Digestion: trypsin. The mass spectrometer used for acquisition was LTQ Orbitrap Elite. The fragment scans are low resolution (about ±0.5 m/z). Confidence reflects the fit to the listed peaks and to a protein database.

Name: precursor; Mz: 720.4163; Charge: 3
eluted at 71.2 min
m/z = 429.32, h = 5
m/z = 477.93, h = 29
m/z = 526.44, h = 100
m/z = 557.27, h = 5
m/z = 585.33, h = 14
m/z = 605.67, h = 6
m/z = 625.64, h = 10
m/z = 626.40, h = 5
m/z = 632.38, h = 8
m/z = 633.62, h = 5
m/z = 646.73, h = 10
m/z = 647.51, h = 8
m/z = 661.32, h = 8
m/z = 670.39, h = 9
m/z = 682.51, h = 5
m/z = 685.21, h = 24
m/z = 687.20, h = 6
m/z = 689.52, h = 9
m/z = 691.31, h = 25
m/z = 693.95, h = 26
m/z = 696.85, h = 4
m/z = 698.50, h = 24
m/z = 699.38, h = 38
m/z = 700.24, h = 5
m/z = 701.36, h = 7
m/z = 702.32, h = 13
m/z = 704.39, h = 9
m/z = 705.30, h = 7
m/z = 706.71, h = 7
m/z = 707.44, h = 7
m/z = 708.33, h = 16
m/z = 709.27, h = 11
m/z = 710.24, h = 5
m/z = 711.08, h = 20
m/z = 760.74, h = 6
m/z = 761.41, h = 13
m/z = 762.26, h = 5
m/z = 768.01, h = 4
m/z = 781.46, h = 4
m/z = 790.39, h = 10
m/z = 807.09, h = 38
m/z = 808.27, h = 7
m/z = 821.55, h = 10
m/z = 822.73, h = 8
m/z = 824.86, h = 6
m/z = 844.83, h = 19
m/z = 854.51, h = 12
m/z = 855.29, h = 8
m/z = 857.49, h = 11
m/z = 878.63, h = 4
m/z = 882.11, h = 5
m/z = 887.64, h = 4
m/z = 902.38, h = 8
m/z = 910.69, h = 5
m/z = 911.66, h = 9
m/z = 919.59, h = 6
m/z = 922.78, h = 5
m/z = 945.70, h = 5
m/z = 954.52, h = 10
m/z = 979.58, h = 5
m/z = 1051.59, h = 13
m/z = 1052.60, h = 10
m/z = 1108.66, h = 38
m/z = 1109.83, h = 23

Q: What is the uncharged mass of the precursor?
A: (m/z − 1.00728) × 3 = 2158.227 Da.

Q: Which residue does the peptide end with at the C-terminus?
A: R, arginine.

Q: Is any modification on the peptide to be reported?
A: Nope.

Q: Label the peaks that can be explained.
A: {"632.38": "y5", "857.49": "y7", "954.52": "y8", "477.93": "y8^2", "1051.59": "y9", "526.44": "y9^2", "768.01": "y14^2", "945.70": "y17^2", "821.55": "b7", "979.58": "b9", "1108.66": "b10", "704.39": "b6-18", "1052.60": "y9 iso1", "1109.83": "b10 iso1"}

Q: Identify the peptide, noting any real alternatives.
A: LRLEIPVTGEPPPKAIWSR [0.99]

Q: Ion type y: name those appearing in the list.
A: y5, y7, y8, y9, y14 and y17.

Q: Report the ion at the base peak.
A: You are looking at y9^2 at m/z 526.44, which corresponds to the last 9 residues (PPPKAIWSR), charge 2+.